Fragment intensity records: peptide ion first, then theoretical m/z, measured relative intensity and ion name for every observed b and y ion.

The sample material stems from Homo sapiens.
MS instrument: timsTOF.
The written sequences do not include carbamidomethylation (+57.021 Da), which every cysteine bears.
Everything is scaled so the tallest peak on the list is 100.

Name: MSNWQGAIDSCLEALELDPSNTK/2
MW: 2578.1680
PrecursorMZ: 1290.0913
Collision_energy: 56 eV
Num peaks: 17
333.123 94 b(3)
519.202 36 b(4)
546.288 82 y(5)
647.261 92 b(5)
661.315 88 y(6)
774.399 53 y(7)
775.319 100 b(7)
888.403 38 b(8)
903.442 34 y(8)
1003.430 34 b(9)
1016.526 57 y(9)
1087.563 63 y(10)
1090.462 67 b(10)
1216.606 33 y(11)
1489.720 19 y(13)
1492.620 22 b(13)
1563.657 9 b(14)

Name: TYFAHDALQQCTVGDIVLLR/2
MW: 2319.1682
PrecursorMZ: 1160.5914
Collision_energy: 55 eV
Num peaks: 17
175.119 36 y(1)
265.118 100 b(2)
401.287 86 y(3)
412.187 81 b(3)
500.355 12 y(4)
613.440 52 y(5)
620.283 78 b(5)
785.488 28 y(7)
806.347 57 b(7)
884.556 37 y(8)
919.431 23 b(8)
985.604 24 y(9)
1047.489 44 b(9)
1145.635 69 y(10)
1175.548 41 b(10)
1273.693 69 y(11)
1401.752 63 y(12)

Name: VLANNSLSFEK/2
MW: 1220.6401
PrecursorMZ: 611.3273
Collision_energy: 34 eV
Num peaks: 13
284.197 85 b(3)
398.240 40 b(4)
423.224 53 y(3)
510.256 56 y(4)
512.283 7 b(5)
623.340 23 y(5)
710.372 41 y(6)
712.399 25 b(7)
799.431 92 b(8)
824.415 83 y(7)
938.458 100 y(8)
1009.495 83 y(9)
1122.579 32 y(10)

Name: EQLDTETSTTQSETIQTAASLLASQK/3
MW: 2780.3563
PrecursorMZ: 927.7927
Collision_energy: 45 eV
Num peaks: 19
362.203 91 y(3)
371.193 74 b(3)
433.241 100 y(4)
486.219 65 b(4)
546.325 47 y(5)
559.314 83 y(11)^2+
587.267 7 b(5)
615.856 67 y(12)^2+
659.409 50 y(6)
716.310 40 b(6)
746.441 30 y(7)
817.357 40 b(7)
817.478 29 y(8)
888.515 72 y(9)
904.389 19 b(8)
989.563 56 y(10)
1117.621 19 y(11)
1230.705 25 y(12)
1551.666 28 b(14)

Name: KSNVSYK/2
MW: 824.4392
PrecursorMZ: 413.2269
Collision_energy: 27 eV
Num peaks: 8
310.176 40 y(2)
397.208 56 y(3)
429.246 48 b(4)
496.277 84 y(4)
516.278 81 b(5)
610.320 46 y(5)
679.341 54 b(6)
697.352 100 y(6)

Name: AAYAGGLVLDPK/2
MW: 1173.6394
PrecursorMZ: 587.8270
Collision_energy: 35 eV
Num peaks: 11
306.145 49 b(3)
359.193 31 y(3)
472.277 28 y(4)
571.345 96 y(5)
604.309 33 b(7)
684.429 51 y(6)
741.451 21 y(7)
798.472 54 y(8)
869.509 100 y(9)
1032.572 33 y(10)
1103.609 16 y(11)